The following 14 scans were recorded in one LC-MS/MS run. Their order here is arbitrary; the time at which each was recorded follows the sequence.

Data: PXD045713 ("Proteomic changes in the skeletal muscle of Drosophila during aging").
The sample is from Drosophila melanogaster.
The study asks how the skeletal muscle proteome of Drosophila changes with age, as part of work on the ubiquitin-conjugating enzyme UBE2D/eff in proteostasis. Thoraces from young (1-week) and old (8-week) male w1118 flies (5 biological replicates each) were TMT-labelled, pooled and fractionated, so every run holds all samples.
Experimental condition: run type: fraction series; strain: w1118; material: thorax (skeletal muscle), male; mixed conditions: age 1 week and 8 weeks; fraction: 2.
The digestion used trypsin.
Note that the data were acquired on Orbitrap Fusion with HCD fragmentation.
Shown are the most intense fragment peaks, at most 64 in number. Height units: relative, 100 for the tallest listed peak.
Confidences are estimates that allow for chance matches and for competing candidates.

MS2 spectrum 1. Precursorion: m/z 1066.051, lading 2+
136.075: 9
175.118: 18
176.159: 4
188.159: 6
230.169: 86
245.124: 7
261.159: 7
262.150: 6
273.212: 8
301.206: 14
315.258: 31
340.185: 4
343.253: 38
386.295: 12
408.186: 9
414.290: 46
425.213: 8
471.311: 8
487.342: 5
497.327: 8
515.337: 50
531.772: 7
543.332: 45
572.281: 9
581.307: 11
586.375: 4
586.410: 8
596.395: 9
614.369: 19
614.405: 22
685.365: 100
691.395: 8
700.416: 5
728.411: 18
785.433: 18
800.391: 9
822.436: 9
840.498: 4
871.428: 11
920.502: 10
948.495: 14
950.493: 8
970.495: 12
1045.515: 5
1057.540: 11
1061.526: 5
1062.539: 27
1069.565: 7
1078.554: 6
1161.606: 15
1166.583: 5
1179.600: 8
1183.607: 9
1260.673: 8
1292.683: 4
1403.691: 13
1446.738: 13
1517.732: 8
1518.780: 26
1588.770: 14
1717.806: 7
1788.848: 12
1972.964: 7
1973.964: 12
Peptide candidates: {"[TMT6plex]-LAEANGYNVVADLFYSR": "confident"}
Peak identities: 685.37 -> y5 | 230.17 -> cleaved tag | 515.34 -> a3 | 414.29 -> b2 | 543.33 -> b3 | 343.25 -> b1 | 315.26 -> a1 | 1062.54 -> b8 | 614.37 -> b4 | 785.43 -> b6 | 175.12 -> y1 | 728.41 -> b5 | 1161.61 -> b9 | 948.50 -> b7 | 1588.77 -> y14 | 1446.74 -> b12 | 1403.69 -> y12 | 970.50 -> y8 | 386.30 -> a2 | 1788.85 -> y16 | 1057.54 -> prec-NH3++ | 871.43 -> y7 | 920.50 -> a7 | 800.39 -> y6 | 1183.61 -> y10 | 136.08 -> immonium Y | 408.19 -> y3-NH3 | 572.28 -> y4 | 1517.73 -> y13 | 425.21 -> y3 | 1260.67 -> b10 | 1717.81 -> y15 | 245.12 -> y2-NH3 | 261.16 -> int. LF | 1069.57 -> y9 | 262.15 -> y2 | 1166.58 -> y10-NH3 | 1045.52 -> b8-NH3 | 700.42 -> a5 | 586.38 -> a4
Elution time: 128.0 minutes

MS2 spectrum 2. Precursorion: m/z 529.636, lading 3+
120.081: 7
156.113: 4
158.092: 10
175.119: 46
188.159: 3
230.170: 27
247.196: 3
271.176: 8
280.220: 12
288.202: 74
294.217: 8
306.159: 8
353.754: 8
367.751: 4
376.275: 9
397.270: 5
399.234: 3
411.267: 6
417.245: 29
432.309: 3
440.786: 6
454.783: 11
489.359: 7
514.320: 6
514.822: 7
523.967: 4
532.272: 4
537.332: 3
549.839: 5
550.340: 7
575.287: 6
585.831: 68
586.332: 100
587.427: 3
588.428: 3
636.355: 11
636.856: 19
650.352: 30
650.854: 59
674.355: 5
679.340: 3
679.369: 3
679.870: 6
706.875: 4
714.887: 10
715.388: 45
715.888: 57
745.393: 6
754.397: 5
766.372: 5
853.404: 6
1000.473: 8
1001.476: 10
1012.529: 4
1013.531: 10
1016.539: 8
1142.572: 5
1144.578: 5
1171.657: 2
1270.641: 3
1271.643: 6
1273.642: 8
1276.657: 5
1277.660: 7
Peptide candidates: {"[TMT6plex]-K[TMT6plex]FSSFDEIR": "confident"}
Peak identities: 288.20 -> y2 | 585.83 -> b6++ | 175.12 -> y1 | 650.35 -> b7++ | 417.25 -> y3 | 230.17 -> cleaved tag | 454.78 -> b4++ | 158.09 -> y1-NH3 | 294.22 -> b1++ | 1000.47 -> y8 | 271.18 -> y2-NH3 | 120.08 -> immonium F | 853.40 -> y7 | 411.27 -> b3++ | 766.37 -> y6 | 367.75 -> b2++ | 532.27 -> y4 | 679.34 -> y5 | 399.23 -> y3-H2O | 587.43 -> b1
Elution time: 57.1 minutes

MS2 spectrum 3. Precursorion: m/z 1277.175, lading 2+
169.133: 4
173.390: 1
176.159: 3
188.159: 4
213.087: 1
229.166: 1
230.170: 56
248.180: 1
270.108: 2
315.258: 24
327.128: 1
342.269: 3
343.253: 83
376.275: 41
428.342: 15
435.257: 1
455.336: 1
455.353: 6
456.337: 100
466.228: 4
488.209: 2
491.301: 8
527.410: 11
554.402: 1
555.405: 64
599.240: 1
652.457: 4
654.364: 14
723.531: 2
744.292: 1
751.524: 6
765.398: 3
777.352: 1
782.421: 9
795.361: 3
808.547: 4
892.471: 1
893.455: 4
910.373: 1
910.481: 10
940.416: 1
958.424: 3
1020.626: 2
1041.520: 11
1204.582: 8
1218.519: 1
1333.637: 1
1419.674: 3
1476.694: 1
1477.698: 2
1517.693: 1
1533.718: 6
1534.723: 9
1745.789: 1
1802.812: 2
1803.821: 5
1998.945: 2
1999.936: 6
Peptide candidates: {"[TMT6plex]-LIVPVGPDGGSQYMQQYDK[TMT6plex]": "confident"}
Peak identities: 456.34 -> b2 | 343.25 -> b1 | 555.41 -> b3 | 230.17 -> cleaved tag | 376.28 -> y1 | 315.26 -> a1 | 428.34 -> a2 | 654.36 -> y3 | 1041.52 -> y6 | 527.41 -> a3 | 910.48 -> y5 | 782.42 -> y4 | 1534.72 -> y11 iso1 | 491.30 -> y2 | 1204.58 -> y7 | 751.52 -> b5 | 1533.72 -> y11 | 1803.82 -> y14 iso1 | 652.46 -> b4 | 466.23 -> int. PVGPD | 893.46 -> y5-NH3 | 808.55 -> b6 | 1419.67 -> y9 | 765.40 -> y4-NH3 | 270.11 -> int. GPD | 1802.81 -> y14 | 723.53 -> a5 | 1020.63 -> b8 | 1998.95 -> y16 | 1477.70 -> y10 iso1 | 213.09 -> int. PD | 327.13 -> int. GPDG | 1476.69 -> y10 | 1745.79 -> y13 | 892.47 -> y5-H2O
Elution time: 100.5 minutes

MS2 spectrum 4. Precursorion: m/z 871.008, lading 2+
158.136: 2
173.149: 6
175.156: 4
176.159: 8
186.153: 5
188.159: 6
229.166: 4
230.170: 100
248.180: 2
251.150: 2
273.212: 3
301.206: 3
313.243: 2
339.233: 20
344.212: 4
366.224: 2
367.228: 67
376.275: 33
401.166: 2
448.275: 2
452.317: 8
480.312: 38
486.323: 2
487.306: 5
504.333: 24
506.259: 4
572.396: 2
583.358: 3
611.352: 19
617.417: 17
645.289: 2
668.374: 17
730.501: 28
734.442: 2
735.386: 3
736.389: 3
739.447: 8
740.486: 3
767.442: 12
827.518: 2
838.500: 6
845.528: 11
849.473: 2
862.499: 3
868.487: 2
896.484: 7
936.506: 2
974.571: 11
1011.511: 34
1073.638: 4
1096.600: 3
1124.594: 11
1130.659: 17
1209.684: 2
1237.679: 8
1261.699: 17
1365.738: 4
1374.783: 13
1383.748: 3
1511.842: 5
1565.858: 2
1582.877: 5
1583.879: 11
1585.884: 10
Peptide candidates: {"[TMT6plex]-HLMGVEDLLQK[TMT6plex]": "confident"}
Peak identities: 230.17 -> cleaved tag | 367.23 -> b1 | 480.31 -> b2 | 1011.51 -> b7 | 376.28 -> y1 | 730.50 -> y4 | 504.33 -> y2 | 339.23 -> a1 | 611.35 -> b3 | 617.42 -> y3 | 1261.70 -> y9 | 1130.66 -> y8 | 668.37 -> b4 | 1374.78 -> y10 | 767.44 -> b5 | 1124.59 -> b8 | 845.53 -> y5 | 974.57 -> y6 | 452.32 -> a2 | 739.45 -> a5 | 1237.68 -> b9 | 896.48 -> b6 | 487.31 -> y2-NH3 | 1073.64 -> y7 | 1365.74 -> b10 | 506.26 -> b7++ | 583.36 -> a3 | 862.50 -> prec-NH3++ | 1096.60 -> a8 | 486.32 -> y2-H2O | 1209.68 -> a9 | 401.17 -> int. GVED | 868.49 -> a6 | 827.52 -> y5-H2O
Elution time: 89.3 minutes

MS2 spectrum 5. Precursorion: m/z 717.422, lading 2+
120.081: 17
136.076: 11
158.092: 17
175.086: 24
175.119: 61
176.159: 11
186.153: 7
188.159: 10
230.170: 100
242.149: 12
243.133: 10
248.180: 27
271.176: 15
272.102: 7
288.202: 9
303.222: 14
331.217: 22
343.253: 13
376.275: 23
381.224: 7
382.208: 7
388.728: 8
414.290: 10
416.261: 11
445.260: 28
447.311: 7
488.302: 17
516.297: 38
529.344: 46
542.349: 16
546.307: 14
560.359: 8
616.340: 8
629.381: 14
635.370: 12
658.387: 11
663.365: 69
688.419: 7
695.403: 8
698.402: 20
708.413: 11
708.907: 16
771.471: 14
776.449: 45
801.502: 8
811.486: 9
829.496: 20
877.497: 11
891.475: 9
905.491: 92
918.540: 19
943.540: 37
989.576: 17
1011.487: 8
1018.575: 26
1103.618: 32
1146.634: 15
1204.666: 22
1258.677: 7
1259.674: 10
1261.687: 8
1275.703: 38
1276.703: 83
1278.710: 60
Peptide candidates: {"[TMT6plex]-TNAFLELQLR": "confident"}
Peak identities: 230.17 -> cleaved tag | 905.49 -> b6 | 663.37 -> b4 | 175.12 -> y1 | 529.34 -> y4 | 776.45 -> b5 | 516.30 -> b3 | 1103.62 -> y9 | 445.26 -> b2 | 1018.58 -> b7 | 331.22 -> b1 | 918.54 -> y7 | 120.08 -> immonium F | 488.30 -> a3 | 158.09 -> y1-NH3 | 989.58 -> y8 | 708.91 -> prec-NH3++ | 1146.63 -> b8 | 271.18 -> y2-NH3 | 771.47 -> y6 | 303.22 -> a1 | 242.15 -> int. LQ | 635.37 -> a4 | 708.41 -> prec-H2O++ | 877.50 -> a6 | 416.26 -> y3 | 658.39 -> y5 | 243.13 -> int. LE | 288.20 -> y2
Elution time: 93.6 minutes

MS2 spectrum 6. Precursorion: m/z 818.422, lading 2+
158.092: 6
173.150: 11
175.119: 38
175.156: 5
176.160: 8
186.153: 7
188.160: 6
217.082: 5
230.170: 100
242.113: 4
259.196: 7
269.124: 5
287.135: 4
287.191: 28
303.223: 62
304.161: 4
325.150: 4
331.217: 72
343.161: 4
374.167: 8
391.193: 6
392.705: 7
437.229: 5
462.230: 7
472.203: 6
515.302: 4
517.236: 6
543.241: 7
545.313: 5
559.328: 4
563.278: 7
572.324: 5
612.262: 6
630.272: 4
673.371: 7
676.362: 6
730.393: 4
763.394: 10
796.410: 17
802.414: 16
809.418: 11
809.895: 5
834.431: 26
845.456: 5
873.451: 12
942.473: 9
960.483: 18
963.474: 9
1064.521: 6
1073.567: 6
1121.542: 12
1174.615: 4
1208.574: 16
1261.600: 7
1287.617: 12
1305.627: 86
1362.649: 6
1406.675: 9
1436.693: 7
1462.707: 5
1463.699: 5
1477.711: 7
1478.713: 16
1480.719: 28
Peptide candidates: {"[TMT6plex]-TPSGTEASLTASER": "confident"}
Peak identities: 230.17 -> cleaved tag | 1305.63 -> y13 | 331.22 -> b1 | 303.22 -> a1 | 175.12 -> y1 | 834.43 -> y8 | 960.48 -> b8 | 1208.57 -> y12 | 802.41 -> b6 | 1121.54 -> y11 | 873.45 -> b7 | 1287.62 -> y13-H2O | 809.42 -> prec-H2O++ | 763.39 -> y7 | 942.47 -> b8-H2O | 963.47 -> y9 | 374.17 -> y3-NH3 | 462.23 -> y4 | 563.28 -> y5 | 673.37 -> b5 | 543.24 -> int. PSGTEA | 158.09 -> y1-NH3 | 676.36 -> y6 | 472.20 -> int. PSGTE | 391.19 -> y3 | 1064.52 -> y10 | 1073.57 -> b9 | 217.08 -> int. SE | 845.46 -> a7 | 572.32 -> b4 | 287.14 -> y2-NH3 | 515.30 -> b3 | 304.16 -> y2 | 242.11 -> int. PSG | 343.16 -> int. PSGT | 1174.62 -> b10
Elution time: 32.4 minutes

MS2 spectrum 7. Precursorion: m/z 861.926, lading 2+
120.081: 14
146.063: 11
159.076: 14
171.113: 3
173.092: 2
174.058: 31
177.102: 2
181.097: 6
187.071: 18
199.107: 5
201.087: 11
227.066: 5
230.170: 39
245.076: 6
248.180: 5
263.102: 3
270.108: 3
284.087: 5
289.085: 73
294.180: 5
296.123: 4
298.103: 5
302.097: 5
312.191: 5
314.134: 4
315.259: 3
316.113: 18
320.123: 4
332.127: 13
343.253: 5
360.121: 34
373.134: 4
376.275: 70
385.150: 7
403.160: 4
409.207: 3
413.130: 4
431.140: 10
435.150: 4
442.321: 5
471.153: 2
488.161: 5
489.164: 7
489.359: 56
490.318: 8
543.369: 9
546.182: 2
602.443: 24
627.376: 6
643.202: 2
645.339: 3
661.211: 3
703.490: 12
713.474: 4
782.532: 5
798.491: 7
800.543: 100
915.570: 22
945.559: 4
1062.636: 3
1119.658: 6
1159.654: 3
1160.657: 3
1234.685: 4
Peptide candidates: {"[Acetyl]-MDAEDGFDPTLLK[TMT6plex]": "confident"}
Peak identities: 800.54 -> y5 | 289.09 -> b2 | 376.28 -> y1 | 489.36 -> y2 | 230.17 -> cleaved tag | 360.12 -> b3 | 174.06 -> b1 | 602.44 -> y3 | 915.57 -> y6 | 316.11 -> int. DAE | 187.07 -> int. DA | 120.08 -> immonium F | 159.08 -> int. DA-CO | 332.13 -> a3 | 703.49 -> y4 | 201.09 -> int. AE | 146.06 -> a1 | 431.14 -> int. DAED | 489.16 -> b4 | 181.10 -> int. PT-H2O | 245.08 -> int. ED | 1119.66 -> y8 | 199.11 -> int. PT | 782.53 -> y5-H2O | 298.10 -> int. DAE-H2O | 302.10 -> int. EDG | 294.18 -> int. PTL-H2O | 227.07 -> int. ED-H2O | 312.19 -> int. PTL | 284.09 -> int. EDG-H2O | 435.15 -> int. DGFD | 296.12 -> int. DPT-H2O | 320.12 -> int. DGF | 1234.69 -> y9 | 373.13 -> int. AEDG | 314.13 -> int. DPT | 1062.64 -> y7 | 661.21 -> b6 | 171.11 -> int. PT-CO | 263.10 -> int. FD | 173.09 -> int. AE-CO | 643.20 -> b6-H2O | 471.15 -> b4-H2O
Further peaks fit a co-eluting peptide: [TMT6plex]-LVTPTGFVDVDQLTLQHNK[TMT6plex] (3+), giving 442.32 -> b2 | 490.32 -> y2 | 543.37 -> b3 | 627.38 -> y3 | 798.49 -> b6 | 945.56 -> b7 | 1159.65 -> b9
Elution time: 109.7 minutes

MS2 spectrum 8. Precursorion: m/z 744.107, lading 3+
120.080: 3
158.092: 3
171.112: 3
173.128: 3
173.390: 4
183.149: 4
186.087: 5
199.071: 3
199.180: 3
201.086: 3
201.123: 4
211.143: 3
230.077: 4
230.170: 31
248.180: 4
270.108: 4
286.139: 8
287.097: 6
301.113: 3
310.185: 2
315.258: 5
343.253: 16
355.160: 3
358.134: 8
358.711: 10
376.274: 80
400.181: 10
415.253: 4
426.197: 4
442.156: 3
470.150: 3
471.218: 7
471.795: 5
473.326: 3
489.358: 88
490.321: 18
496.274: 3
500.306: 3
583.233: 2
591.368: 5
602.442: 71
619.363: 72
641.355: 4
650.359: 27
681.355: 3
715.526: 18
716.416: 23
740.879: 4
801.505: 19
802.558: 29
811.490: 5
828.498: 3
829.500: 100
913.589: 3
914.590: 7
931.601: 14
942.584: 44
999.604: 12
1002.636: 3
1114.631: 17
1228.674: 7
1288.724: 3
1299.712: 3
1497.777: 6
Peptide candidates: {"[TMT6plex]-IFEPILGDNAESILLK[TMT6plex]": "confident"}
Peak identities: 829.50 -> b5 | 489.36 -> y2 | 376.27 -> y1 | 619.36 -> b3 | 602.44 -> y3 | 942.58 -> b6 | 230.17 -> cleaved tag | 802.56 -> y5 | 716.42 -> b4 | 801.51 -> a5 | 715.53 -> y4 | 490.32 -> b2 | 1114.63 -> b8 | 343.25 -> b1 | 931.60 -> y6 | 999.60 -> b7 | 400.18 -> int. LGDN | 358.13 -> int. GDNA | 286.14 -> int. LGD | 1228.67 -> b9 | 914.59 -> a6 | 287.10 -> int. GDN | 1497.78 -> b12-H2O | 811.49 -> b5-H2O | 315.26 -> a1 | 591.37 -> a3 | 186.09 -> int. NA | 230.08 -> int. DN | 201.12 -> int. SI | 183.15 -> int. PI-CO | 120.08 -> immonium F | 1299.71 -> b10 | 913.59 -> y6-H2O | 173.13 -> int. SI-CO | 301.11 -> int. DNA | 1002.64 -> y7 | 158.09 -> int. NA-CO | 1288.72 -> y10 | 171.11 -> int. LG | 496.27 -> int. PILGD | 211.14 -> int. PI | 201.09 -> int. AE
Elution time: 141.3 minutes

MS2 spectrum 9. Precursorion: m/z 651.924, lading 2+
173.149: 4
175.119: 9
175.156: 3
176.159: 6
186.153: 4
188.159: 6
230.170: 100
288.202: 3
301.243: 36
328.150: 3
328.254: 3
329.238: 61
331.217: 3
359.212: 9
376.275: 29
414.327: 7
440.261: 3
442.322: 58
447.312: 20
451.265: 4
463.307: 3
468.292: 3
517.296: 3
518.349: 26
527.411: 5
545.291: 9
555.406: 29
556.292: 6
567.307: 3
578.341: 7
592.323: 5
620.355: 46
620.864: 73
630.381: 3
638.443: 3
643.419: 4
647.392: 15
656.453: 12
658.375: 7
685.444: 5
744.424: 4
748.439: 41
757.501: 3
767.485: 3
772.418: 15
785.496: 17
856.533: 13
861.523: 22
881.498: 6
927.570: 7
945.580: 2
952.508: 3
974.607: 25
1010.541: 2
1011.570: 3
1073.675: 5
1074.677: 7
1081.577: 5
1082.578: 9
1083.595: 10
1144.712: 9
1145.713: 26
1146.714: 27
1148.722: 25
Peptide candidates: {"[TMT6plex]-VLITEAAK[TMT6plex]": "confident"}
Peak identities: 230.17 -> cleaved tag | 329.24 -> b1 | 442.32 -> b2 | 748.44 -> y5 | 301.24 -> a1 | 555.41 -> b3 | 376.28 -> y1 | 518.35 -> y3 | 974.61 -> y7 | 861.52 -> y6 | 447.31 -> y2 | 785.50 -> b5 | 647.39 -> y4 | 856.53 -> b6 | 656.45 -> b4 | 927.57 -> b7 | 414.33 -> a2 | 527.41 -> a3 | 767.49 -> b5-H2O | 757.50 -> a5 | 638.44 -> b4-H2O
Elution time: 66.8 minutes

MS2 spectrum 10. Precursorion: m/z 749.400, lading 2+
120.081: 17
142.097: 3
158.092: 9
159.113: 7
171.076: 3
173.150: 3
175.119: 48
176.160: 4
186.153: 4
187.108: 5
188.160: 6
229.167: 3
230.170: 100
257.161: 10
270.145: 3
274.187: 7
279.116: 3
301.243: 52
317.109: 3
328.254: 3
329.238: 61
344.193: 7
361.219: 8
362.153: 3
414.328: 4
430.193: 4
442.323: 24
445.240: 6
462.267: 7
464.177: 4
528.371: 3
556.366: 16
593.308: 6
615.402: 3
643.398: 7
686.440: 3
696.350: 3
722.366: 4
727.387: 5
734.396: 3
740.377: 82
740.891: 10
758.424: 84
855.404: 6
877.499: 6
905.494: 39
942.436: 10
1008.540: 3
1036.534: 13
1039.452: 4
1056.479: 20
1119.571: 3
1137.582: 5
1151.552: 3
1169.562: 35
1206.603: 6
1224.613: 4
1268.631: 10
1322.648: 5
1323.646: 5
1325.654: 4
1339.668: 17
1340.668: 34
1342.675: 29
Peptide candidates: {"[TMT6plex]-VLNSDFMTSVR": "confident"}
Peak identities: 230.17 -> cleaved tag | 758.42 -> b5 | 740.38 -> y6 | 329.24 -> b1 | 301.24 -> a1 | 175.12 -> y1 | 905.49 -> b6 | 1169.56 -> y10 | 442.32 -> b2 | 1056.48 -> y9 | 120.08 -> immonium F | 556.37 -> b3 | 1036.53 -> b7 | 257.16 -> y2-NH3 | 942.44 -> y8 | 740.89 -> prec-NH3++ | 158.09 -> y1-NH3 | 361.22 -> y3 | 344.19 -> y3-NH3 | 274.19 -> y2 | 643.40 -> b4 | 462.27 -> y4 | 159.11 -> int. SV-CO | 855.40 -> y7 | 593.31 -> y5 | 445.24 -> y4-NH3 | 1206.60 -> b9-H2O | 877.50 -> a6 | 1137.58 -> b8 | 187.11 -> int. SV | 1039.45 -> y9-NH3 | 414.33 -> a2 | 1224.61 -> b9 | 464.18 -> int. NSDF | 722.37 -> y6-H2O | 430.19 -> int. LNSD | 317.11 -> int. NSD | 528.37 -> a3 | 1119.57 -> b8-H2O | 279.12 -> int. FM | 1008.54 -> a7 | 1151.55 -> y10-H2O | 615.40 -> a4
Elution time: 77.6 minutes

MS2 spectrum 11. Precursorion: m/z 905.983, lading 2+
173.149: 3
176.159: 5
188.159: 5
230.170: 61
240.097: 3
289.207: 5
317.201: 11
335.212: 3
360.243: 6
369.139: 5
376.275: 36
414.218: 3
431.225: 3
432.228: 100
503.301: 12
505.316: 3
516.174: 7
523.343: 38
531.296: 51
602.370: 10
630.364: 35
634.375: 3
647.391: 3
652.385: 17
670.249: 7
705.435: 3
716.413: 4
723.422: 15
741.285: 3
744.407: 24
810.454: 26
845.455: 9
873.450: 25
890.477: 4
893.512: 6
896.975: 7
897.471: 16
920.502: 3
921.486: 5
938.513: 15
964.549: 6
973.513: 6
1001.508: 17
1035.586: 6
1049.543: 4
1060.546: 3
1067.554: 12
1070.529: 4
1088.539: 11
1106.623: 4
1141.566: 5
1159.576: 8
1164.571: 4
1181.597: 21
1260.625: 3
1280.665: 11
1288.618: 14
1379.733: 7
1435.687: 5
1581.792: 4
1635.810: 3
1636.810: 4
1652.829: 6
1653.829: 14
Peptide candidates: {"[TMT6plex]-SDVVNEQSAEFK[TMT6plex]": "confident"}
Peak identities: 432.23 -> b2 | 230.17 -> cleaved tag | 531.30 -> b3 | 523.34 -> y2 | 376.28 -> y1 | 630.36 -> b4 | 810.45 -> y5 | 873.45 -> b6 | 744.41 -> b5 | 1181.60 -> y8 | 1001.51 -> b7 | 652.39 -> y3 | 897.47 -> prec-NH3++ | 723.42 -> y4 | 938.51 -> y6 | 1288.62 -> b10 | 1067.55 -> y7 | 503.30 -> a3 | 1280.67 -> y9 | 1088.54 -> b8 | 317.20 -> b1 | 602.37 -> a4 | 845.46 -> a6 | 1159.58 -> b9 | 896.98 -> prec-H2O++ | 1379.73 -> y10 | 973.51 -> a7 | 921.49 -> y6-NH3 | 289.21 -> a1 | 1435.69 -> b11 | 1141.57 -> b9-H2O | 1049.54 -> y7-H2O | 1164.57 -> y8-NH3 | 716.41 -> a5 | 1070.53 -> b8-H2O | 634.38 -> y3-H2O | 414.22 -> b2-H2O | 920.50 -> y6-H2O | 1060.55 -> a8 | 1260.63 -> a10
Elution time: 47.7 minutes

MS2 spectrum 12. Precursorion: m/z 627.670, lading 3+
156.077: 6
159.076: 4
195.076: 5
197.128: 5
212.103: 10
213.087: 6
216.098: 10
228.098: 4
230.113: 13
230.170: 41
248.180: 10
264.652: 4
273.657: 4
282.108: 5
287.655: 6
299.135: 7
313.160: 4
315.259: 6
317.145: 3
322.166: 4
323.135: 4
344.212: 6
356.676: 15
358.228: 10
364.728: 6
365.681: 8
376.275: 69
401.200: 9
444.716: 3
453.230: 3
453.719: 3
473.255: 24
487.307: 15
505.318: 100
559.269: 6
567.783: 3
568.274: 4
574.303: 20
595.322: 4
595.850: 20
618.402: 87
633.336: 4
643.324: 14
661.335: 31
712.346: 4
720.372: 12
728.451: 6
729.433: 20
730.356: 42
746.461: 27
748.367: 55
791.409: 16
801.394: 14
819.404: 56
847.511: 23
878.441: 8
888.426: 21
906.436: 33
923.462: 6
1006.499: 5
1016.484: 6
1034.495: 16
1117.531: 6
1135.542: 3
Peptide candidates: {"[TMT6plex]-QDTSSASQTQLEK[TMT6plex]": "confident"}
Peak identities: 505.32 -> y2 | 618.40 -> y3 | 376.28 -> y1 | 819.40 -> b6 | 748.37 -> b5 | 730.36 -> b5-H2O | 230.17 -> cleaved tag | 906.44 -> b7 | 661.34 -> b4 | 746.46 -> y4 | 473.26 -> b2 | 847.51 -> y5 | 888.43 -> b7-H2O | 574.30 -> b3 | 729.43 -> y4-NH3 | 791.41 -> a6 | 1034.50 -> b8 | 487.31 -> y2-H2O | 801.39 -> b6-H2O | 643.32 -> b4-H2O | 230.11 -> int. QT | 720.37 -> a5 | 212.10 -> int. QT-H2O | 216.10 -> int. SQ | 358.23 -> b1 | 878.44 -> a7 | 299.14 -> int. SQT-H2O | 364.73 -> y4-H2O++ | 1117.53 -> b9-H2O | 728.45 -> y4-H2O | 1016.48 -> b8-H2O | 1006.50 -> a8 | 633.34 -> a4 | 159.08 -> int. SA | 1135.54 -> b9 | 317.15 -> int. SQT
Elution time: 32.1 minutes

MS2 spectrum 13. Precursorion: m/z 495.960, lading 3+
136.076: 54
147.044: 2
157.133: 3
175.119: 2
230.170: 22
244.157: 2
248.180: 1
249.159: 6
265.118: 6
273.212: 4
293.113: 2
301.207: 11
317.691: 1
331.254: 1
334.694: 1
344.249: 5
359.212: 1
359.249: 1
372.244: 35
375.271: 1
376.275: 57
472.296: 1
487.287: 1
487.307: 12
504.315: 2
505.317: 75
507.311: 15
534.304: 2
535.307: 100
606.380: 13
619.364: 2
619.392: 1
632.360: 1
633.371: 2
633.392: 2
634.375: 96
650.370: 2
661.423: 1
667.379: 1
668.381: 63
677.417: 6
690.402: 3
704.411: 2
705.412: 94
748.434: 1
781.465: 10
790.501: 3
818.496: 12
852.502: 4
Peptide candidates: {"[TMT6plex]-AAYVALYEK[TMT6plex]": "confident"}
Peak identities: 535.31 -> b3 | 634.38 -> b4 | 705.41 -> b5 | 505.32 -> y2 | 668.38 -> y3 | 376.28 -> y1 | 136.08 -> immonium Y | 372.24 -> b2 | 230.17 -> cleaved tag | 507.31 -> a3 | 606.38 -> a4 | 487.31 -> y2-H2O | 818.50 -> b6 | 301.21 -> b1 | 781.47 -> y4 | 677.42 -> a5 | 265.12 -> int. YE-CO | 344.25 -> a2 | 852.50 -> y5 | 273.21 -> a1 | 790.50 -> a6 | 293.11 -> int. YE | 650.37 -> y3-H2O | 244.16 -> y2-H2O++ | 359.25 -> y1-NH3 | 334.69 -> y3++
Elution time: 72.0 minutes

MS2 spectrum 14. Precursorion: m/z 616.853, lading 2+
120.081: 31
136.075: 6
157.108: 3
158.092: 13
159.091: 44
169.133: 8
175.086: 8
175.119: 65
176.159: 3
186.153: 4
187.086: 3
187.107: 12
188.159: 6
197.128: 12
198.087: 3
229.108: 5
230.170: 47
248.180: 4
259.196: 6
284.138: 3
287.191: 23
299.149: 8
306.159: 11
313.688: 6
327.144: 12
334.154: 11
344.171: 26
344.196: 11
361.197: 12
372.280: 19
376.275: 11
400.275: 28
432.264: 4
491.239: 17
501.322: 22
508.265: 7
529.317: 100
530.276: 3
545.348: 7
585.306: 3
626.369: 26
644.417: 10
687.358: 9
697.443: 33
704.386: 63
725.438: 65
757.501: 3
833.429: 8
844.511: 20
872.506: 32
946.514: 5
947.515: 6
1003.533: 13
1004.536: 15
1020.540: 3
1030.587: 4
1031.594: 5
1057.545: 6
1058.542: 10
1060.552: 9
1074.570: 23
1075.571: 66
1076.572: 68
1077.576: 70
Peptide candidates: {"[TMT6plex]-GLEPVFWR": "confident"}
Peak identities: 529.32 -> b3 | 175.12 -> y1 | 725.44 -> b5 | 704.39 -> y5 | 230.17 -> cleaved tag | 159.09 -> immonium W | 697.44 -> a5 | 872.51 -> b6 | 120.08 -> immonium F | 400.28 -> b2 | 626.37 -> b4 | 344.17 -> y2-NH3 | 287.19 -> b1 | 501.32 -> a3 | 844.51 -> a6 | 372.28 -> a2 | 491.24 -> y3-NH3 | 158.09 -> y1-NH3 | 361.20 -> y2 | 197.13 -> int. PV | 334.15 -> int. FW | 344.20 -> int. PVF | 306.16 -> int. FW-CO | 687.36 -> y5-NH3 | 169.13 -> int. PV-CO | 833.43 -> y6 | 508.27 -> y3 | 259.20 -> a1 | 946.51 -> y7 | 530.28 -> int. PVFW | 157.11 -> y1-H2O
Elution time: 89.7 minutes